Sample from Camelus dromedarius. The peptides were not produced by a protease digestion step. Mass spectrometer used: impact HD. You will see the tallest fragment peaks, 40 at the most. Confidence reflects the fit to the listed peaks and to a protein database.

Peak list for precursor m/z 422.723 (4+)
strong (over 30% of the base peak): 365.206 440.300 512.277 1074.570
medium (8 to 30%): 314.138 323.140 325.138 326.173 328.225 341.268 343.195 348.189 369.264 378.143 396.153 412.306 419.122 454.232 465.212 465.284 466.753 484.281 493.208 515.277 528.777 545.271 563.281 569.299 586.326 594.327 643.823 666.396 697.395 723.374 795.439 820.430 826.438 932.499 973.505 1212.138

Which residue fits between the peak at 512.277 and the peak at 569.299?
Gap 57.022: glycine (G), residue mass 57.021.

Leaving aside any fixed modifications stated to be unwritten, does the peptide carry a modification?
No, none to report.

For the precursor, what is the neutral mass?
Neutral mass: 1686.863 Da; formula: (m/z − 1.00728) × 4.

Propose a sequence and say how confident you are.
  ARHFGKEFTPDLQAA - 0.99

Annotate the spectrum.
314.138 → int(TPD)
326.173 → int(PDL)
365.206 → b3
454.232 → int(PDLQ)
484.281 → a4
512.277 → b4
528.777 → b9-H2O(2+)
569.299 → b5
643.823 → b11(2+)
697.395 → b6
826.438 → b7
973.505 → b8

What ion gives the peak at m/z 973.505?
The ion b8 accounts for m/z 973.505: the first 8 residues (ARHFGKEF), charge 1+.